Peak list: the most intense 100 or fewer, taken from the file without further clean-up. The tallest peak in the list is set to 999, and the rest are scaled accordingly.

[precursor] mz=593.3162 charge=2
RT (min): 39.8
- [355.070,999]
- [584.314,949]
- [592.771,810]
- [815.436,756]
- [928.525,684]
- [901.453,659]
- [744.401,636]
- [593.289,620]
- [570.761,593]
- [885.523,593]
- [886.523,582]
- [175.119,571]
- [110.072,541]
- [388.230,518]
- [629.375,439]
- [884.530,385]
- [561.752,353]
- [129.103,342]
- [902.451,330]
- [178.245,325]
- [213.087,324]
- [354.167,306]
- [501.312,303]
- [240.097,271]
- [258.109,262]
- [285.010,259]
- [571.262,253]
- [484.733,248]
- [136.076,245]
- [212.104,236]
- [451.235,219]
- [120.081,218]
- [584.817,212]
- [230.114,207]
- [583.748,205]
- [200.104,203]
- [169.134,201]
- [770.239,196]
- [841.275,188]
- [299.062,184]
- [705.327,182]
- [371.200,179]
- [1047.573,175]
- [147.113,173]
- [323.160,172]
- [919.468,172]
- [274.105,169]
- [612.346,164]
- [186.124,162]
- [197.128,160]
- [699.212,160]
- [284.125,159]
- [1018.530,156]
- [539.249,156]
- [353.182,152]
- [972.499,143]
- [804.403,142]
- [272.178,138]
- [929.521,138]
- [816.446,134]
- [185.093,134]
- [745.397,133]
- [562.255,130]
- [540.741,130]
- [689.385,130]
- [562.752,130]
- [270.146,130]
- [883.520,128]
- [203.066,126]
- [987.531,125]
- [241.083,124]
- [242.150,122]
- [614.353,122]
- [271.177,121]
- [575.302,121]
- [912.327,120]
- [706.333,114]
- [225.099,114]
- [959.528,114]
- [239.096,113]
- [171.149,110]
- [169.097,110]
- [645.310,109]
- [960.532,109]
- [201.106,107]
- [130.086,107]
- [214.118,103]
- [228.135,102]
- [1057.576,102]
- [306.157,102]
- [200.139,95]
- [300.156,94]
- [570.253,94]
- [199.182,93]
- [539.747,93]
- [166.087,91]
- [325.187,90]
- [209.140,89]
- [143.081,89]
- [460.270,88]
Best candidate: QELADQIGGVR (prob. 0.99)
Intensity explained: 31%
Bond coverage: 8 of 10
Order not fixed by the main ion series: G8-V10
Peaks accounted for: 175.119 y1, 388.230 y4, 501.312 y5, 629.375 y6, 744.401 y7, 815.436 y8, 928.525 y9, 1057.576 y10, 258.109 b2, 371.200 y4-17, 612.346 y6-17, 240.097 b2-18, 241.083 b2-17, 353.182 b3-18, 354.167 b3-17, 539.249 b5-18, 230.114 a2, 584.314 p-18(2+), 214.118 int. GGV, 228.135 int. IGG, 300.156 int. LAD, 584.817 p-18(2+) M+1, 816.446 y8 M+1, 929.521 y9 M+1

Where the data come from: This sample is of Moorella thermoacetica ATCC 39073 origin. The sample: strain: ATCC 39073. The protease here was trypsin. Acquisition: HCD on Orbitrap Fusion Lumos.